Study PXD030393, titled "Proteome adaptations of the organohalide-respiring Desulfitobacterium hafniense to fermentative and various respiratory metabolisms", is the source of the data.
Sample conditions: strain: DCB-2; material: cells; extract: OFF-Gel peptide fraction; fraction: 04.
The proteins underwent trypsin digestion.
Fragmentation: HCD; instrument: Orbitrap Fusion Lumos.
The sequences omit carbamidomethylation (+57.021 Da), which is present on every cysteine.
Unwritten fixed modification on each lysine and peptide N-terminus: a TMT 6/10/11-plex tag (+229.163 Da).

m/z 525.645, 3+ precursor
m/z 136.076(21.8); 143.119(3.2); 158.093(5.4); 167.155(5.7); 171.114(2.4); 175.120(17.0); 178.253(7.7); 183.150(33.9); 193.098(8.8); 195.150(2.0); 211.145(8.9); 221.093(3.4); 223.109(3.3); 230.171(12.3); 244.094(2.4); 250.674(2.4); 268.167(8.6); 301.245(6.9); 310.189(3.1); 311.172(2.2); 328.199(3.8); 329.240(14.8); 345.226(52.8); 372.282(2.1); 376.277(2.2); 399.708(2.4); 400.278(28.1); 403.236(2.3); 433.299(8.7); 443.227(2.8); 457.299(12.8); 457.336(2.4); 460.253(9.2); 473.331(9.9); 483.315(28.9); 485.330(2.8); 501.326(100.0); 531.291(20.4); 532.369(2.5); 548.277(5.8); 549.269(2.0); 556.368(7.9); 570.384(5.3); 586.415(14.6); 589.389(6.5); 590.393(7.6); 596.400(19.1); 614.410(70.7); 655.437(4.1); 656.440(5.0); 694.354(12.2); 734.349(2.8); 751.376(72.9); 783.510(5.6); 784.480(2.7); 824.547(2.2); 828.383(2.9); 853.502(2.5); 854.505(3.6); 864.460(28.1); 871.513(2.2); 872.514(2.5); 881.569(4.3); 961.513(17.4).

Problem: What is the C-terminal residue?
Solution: Arginine, symbol R.

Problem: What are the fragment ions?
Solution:
175.120  y1
345.226  y3
460.253  y4
531.291  y5
694.354  y6
751.376  y7
864.460  y8
961.513  y9
329.240  b1
400.278  b2
501.326  b3
614.410  b4
824.547  b6
881.569  b7
158.093  y1-17
328.199  y3-17
443.227  y4-17
734.349  y7-17
483.315  b3-18
596.400  b4-18
301.245  a1
372.282  a2
473.331  a3
586.415  a4
143.119  internal-LG-28
171.114  internal-LG
183.150  internal-IP-28
193.098  internal-GY-28
211.145  internal-IP
221.093  internal-GY
244.094  internal-ADG
268.167  internal-PLG
136.076  Imm-Y
230.171  cleaved tag

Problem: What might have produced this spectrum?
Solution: VATIPLGYADGLR (very strong, 99%)

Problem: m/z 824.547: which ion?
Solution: The peak at m/z 824.547 is b6: the first 6 residues (VATIPL), charge 1+.

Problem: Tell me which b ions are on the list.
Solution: b1, b2, b3, b4, b6 and b7.